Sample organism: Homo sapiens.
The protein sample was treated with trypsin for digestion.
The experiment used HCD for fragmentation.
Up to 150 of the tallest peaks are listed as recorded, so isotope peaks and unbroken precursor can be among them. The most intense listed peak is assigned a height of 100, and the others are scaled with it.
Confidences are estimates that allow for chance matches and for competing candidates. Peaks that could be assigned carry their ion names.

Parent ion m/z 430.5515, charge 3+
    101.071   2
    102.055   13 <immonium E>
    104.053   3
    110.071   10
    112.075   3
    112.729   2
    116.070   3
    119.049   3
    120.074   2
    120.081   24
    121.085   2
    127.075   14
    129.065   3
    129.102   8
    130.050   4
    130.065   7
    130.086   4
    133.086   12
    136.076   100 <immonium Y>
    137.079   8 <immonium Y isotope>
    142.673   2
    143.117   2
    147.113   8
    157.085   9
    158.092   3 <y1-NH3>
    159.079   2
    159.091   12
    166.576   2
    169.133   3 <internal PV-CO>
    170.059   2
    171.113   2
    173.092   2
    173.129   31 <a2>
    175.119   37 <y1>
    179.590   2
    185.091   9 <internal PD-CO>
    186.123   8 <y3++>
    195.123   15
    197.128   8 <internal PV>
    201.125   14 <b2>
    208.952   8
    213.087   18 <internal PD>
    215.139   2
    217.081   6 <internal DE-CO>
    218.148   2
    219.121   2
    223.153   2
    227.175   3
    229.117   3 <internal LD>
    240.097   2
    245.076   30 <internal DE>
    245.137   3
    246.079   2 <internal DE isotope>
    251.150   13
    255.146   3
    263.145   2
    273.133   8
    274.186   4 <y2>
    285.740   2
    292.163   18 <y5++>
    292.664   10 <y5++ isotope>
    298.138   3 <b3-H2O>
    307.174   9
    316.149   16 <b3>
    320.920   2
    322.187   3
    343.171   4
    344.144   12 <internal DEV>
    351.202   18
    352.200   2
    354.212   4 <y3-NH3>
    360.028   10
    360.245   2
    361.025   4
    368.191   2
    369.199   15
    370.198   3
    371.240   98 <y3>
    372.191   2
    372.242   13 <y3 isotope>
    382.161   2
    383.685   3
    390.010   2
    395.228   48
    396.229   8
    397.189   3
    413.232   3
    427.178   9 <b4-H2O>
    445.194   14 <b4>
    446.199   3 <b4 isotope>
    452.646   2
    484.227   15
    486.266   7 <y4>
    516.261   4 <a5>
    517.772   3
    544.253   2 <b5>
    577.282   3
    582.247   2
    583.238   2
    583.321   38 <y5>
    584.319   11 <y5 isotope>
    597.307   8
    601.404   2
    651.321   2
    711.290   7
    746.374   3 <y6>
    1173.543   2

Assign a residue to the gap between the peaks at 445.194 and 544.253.
Difference 99.059, in line with valine (V) (residue mass 99.068).

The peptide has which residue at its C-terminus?
R, that is, arginine.

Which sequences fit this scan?
1) SLDEVYPDPVR - 99%

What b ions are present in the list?
b2, b3, b4 and b5.

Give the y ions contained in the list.
y1, y2, y3, y4, y5 and y6.